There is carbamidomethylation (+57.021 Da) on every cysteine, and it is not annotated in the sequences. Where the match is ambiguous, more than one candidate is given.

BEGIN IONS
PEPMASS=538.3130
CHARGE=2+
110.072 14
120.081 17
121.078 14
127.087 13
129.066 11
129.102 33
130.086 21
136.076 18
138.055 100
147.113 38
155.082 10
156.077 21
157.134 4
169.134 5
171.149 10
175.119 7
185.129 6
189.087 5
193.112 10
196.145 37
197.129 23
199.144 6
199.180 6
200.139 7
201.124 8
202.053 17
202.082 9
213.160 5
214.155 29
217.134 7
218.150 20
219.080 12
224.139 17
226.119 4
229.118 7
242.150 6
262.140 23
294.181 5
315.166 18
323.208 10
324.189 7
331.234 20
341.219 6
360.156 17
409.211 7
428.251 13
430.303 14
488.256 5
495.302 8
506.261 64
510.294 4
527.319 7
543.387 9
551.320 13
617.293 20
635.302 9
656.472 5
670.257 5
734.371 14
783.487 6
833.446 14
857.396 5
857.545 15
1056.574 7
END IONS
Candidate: AM(ox)SNLLVLAK
Certainty: 0.99
PTMs: oxidation on M2 | Elemental formula: C47H86N12O14S | Calculated monoisotopic mass: 1074.6107 Da | Bonds covered: 7 of 9 | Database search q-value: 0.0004 | Measured neutral mass: 1074.611 Da
Interpreted peaks: y_1 = 147.113; y_2 = 218.150; y_3 = 331.234; y_4 = 430.303; y_5 = 543.387; y_6 = 656.472; y_8 = 857.545; b_2 = 219.080; y_1-H2O = 129.102; y_1-NH3 = 130.086; y_2-H2O = 200.139; y_2-NH3 = 201.124; b_2-CH4SO = 155.082

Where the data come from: The study's record names Spodoptera frugiperda and Trichoplusia ni. Recorded for this sample: strain: Sf21; material: cells; extract: tryptic peptides, high pH reversed-phase prefractionated; method: MaxQuant Andromeda peak list, HCD FTMS. Enzyme used for proteolysis: trypsin. Where isotope peaks gave a fragment's charge, it was converted to its singly charged m/z.